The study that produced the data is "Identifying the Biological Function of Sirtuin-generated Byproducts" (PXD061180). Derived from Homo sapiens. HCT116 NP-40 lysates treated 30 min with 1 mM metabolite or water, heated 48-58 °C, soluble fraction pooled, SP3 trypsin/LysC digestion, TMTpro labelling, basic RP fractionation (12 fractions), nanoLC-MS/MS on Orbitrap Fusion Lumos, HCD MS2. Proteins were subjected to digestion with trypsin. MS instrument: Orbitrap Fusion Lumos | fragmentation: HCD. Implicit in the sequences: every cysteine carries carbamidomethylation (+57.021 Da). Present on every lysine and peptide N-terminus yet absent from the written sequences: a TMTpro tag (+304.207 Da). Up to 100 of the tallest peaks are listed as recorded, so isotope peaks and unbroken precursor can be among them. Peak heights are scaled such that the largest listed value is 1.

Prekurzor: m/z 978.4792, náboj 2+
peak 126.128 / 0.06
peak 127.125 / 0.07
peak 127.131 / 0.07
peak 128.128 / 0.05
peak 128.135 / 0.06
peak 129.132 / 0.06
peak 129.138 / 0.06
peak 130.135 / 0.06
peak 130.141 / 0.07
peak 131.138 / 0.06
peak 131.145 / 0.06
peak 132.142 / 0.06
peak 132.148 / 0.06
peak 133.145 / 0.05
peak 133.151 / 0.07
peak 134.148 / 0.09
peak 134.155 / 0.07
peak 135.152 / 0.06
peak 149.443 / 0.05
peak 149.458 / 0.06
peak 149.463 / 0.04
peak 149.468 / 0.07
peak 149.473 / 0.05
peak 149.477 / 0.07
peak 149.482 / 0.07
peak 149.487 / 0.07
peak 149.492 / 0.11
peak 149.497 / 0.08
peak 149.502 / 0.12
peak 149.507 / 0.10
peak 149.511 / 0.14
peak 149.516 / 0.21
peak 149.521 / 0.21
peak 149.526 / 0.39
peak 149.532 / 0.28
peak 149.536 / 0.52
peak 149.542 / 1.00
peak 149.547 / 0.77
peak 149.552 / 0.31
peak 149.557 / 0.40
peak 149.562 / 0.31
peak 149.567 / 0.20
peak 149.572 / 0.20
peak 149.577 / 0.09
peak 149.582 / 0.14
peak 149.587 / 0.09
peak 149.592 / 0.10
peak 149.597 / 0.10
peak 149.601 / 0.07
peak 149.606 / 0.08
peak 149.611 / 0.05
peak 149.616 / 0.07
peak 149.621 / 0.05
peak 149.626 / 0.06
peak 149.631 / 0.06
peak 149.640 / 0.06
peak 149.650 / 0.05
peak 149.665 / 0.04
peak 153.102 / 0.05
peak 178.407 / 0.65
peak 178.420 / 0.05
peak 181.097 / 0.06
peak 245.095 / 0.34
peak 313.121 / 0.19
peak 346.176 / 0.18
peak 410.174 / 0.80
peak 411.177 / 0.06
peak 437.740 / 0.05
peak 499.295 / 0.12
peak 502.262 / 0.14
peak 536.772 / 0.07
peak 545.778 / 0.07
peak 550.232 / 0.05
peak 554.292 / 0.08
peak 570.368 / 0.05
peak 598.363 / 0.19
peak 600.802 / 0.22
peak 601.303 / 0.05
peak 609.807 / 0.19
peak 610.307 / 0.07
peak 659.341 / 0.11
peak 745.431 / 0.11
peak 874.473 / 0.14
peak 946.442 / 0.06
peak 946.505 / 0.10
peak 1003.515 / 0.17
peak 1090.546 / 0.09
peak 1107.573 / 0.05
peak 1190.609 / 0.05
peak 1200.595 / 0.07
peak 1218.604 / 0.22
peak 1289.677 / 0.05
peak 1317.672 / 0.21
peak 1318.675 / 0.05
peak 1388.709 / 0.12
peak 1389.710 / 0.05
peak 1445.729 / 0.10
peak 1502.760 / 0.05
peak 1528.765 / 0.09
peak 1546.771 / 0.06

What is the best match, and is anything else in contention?
GHVFEESQVAGTPM(+15.99)F
P(correct): 0.99

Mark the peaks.
313.121 is y2, 410.174 is y3, 499.295 is b2, 598.363 is b3, 745.431 is b4, 874.473 is b5, 1003.515 is b6, 1090.546 is b7, 545.778 is b7++, 1218.604 is b8, 609.807 is b8++, 1317.672 is b9, 659.341 is b9++, 1388.709 is b10, 1445.729 is b11, 1546.771 is b12, 346.176 is y3-CH4SO, 550.232 is y5-H2O, 536.772 is b7-H2O++, 1200.595 is b8-H2O, 600.802 is b8-H2O++, 1528.765 is b12-H2O, 570.368 is a3, 1190.609 is a8, 1289.677 is a9, 126.128 is reporter, 127.125 is reporter, 127.131 is reporter, 128.128 is reporter, 128.135 is reporter, 129.132 is reporter, 129.138 is reporter, 130.135 is reporter, 130.141 is reporter, 131.138 is reporter, 131.145 is reporter, 132.142 is reporter, 132.148 is reporter, 133.145 is reporter, 133.151 is reporter, 134.148 is reporter, 134.155 is reporter, 135.152 is reporter, 411.177 is y3 13C, 601.303 is b8-H2O++ 13C, 610.307 is b8++ 13C, 1318.675 is b9 13C, 1389.710 is b10 13C